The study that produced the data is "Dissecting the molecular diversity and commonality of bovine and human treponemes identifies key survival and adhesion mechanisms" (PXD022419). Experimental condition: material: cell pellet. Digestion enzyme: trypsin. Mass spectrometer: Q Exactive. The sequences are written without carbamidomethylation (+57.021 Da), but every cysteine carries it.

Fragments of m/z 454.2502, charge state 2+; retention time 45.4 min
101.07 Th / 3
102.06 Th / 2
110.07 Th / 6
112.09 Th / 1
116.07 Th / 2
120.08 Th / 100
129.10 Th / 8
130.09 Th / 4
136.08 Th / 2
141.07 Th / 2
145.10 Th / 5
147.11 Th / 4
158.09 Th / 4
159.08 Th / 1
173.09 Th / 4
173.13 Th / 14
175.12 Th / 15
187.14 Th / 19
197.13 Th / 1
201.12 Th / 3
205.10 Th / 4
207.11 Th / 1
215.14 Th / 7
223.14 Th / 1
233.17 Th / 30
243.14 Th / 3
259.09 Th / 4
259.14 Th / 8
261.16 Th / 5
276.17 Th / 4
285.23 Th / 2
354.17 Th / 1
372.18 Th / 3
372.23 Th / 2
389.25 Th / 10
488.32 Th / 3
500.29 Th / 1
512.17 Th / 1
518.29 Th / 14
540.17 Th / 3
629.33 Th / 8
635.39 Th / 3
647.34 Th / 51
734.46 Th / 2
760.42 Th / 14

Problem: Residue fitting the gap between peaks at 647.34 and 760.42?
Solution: The peaks are 113.08 apart, matching leucine or isoleucine (L/I) with residue mass 113.08.

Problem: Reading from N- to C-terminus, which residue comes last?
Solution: The residue is lysine (K).

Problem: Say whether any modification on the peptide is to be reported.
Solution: No modification to report.

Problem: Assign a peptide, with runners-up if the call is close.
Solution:
1) FLEENKK [very likely, 90%]
2) FLEELTR [long shot, 5%]
Another sequence also explains some of the peaks.

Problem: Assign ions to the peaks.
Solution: 120.08 is immonium F, 647.34 is y5, 233.17 is a2, 760.42 is y6, 518.29 is y4, 389.25 is y3, 629.33 is y5-H2O, 129.10 is y1-H2O, 215.14 is LE-CO internal, 261.16 is b2, 259.09 is EE internal, 130.09 is y1-NH3, 147.11 is y1, 243.14 is LE internal, 372.18 is LEE internal, 102.06 is immonium E, 372.23 is y3-NH3, 500.29 is y4-H2O, 354.17 is LEE-H2O internal

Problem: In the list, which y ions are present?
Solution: y1, y3, y4, y5 and y6.

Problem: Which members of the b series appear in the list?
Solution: b2.